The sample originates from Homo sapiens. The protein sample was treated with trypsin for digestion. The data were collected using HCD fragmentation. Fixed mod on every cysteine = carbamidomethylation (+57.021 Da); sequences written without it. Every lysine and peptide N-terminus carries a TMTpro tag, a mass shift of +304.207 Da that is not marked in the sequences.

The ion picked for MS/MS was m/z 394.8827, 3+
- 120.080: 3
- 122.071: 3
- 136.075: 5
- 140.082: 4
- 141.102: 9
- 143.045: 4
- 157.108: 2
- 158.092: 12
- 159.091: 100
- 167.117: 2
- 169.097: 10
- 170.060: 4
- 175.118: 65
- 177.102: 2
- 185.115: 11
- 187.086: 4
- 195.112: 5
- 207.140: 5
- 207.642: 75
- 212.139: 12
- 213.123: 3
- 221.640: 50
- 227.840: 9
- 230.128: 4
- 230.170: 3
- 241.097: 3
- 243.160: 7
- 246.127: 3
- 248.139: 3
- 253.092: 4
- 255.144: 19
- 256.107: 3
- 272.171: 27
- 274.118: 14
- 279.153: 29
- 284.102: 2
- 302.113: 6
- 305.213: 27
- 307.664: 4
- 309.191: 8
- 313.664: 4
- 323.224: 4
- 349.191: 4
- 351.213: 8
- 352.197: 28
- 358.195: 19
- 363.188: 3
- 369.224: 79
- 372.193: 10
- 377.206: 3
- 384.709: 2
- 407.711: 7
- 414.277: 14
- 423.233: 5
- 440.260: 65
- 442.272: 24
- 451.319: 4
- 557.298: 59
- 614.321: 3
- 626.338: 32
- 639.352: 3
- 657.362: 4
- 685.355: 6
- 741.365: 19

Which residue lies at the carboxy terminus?
Arginine, i.e. R.

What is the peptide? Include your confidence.
HDWAPPR
Assignment confidence: high, 99%

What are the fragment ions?
159.091: imm W
369.224: y3
175.118: y1
440.260: y4
557.298: b2
221.640: b1 2+
626.338: y5
279.153: b2 2+
352.197: y3-NH3
305.213: cleaved tag
272.171: y2
442.272: b1
255.144: y2-NH3
741.365: y6
274.118: int(DW-CO)
414.277: a1
158.092: y1-NH3
185.115: y3 2+
372.193: b3 2+
169.097: int(AP)
141.102: int(AP-CO)
351.213: y3-H2O
407.711: b4 2+
302.113: int(DW)
423.233: y4-NH3
195.112: int(PP)
363.188: b3-H2O 2+
167.117: int(PP-CO)
157.108: y1-H2O

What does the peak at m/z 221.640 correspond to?
m/z 221.640, ion b1 2+, the first residue (H), charge 2+.